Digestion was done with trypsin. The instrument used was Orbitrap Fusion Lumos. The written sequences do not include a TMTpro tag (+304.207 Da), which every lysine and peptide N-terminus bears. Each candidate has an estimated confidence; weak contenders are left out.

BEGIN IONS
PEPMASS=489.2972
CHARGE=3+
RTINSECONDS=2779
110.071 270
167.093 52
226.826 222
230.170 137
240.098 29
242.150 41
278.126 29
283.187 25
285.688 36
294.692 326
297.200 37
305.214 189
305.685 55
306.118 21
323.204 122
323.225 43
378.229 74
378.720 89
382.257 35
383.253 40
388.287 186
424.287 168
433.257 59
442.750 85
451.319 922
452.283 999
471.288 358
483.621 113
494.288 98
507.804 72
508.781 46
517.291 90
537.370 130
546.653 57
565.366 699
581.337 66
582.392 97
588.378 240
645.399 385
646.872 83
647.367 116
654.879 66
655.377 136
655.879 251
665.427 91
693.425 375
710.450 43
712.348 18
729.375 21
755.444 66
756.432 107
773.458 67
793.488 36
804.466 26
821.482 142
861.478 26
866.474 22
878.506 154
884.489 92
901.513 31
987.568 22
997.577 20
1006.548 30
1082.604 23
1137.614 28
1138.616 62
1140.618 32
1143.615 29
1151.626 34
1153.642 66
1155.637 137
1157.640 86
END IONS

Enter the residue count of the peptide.
7 residues long.

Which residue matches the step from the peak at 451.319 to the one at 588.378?
The gap is 137.059, which matches histidine (H), residue mass 137.059.

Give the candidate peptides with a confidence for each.
#1 FIQQGHK	0.99

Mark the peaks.
451.319 = y1, 588.378 = y2, 294.692 = y2++, 645.399 = y3, 323.204 = y3++, 773.458 = y4, 901.513 = y5, 507.804 = y6++, 452.283 = b1, 565.366 = b2, 693.425 = b3, 821.482 = b4, 878.506 = b5, 755.444 = y4-H2O, 756.432 = y4-NH3, 378.720 = y4-NH3++, 884.489 = y5-NH3, 442.750 = y5-NH3++, 997.577 = y6-NH3, 861.478 = b5-NH3, 424.287 = a1, 537.370 = a2, 665.427 = a3, 793.488 = a4, 483.621 = parent-NH3+++, 242.150 = int(IQ), 110.071 = Imm-H, 305.214 = tag ion

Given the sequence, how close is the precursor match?
Referenced to the computed m/z of 489.2972, the error is 0.0 ppm.

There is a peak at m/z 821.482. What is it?
m/z 821.482 is assigned as b4, that is, the first 4 residues (FIQQ), charge 1+.

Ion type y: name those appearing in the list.
y1, y2, y3, y4, y5 and y6.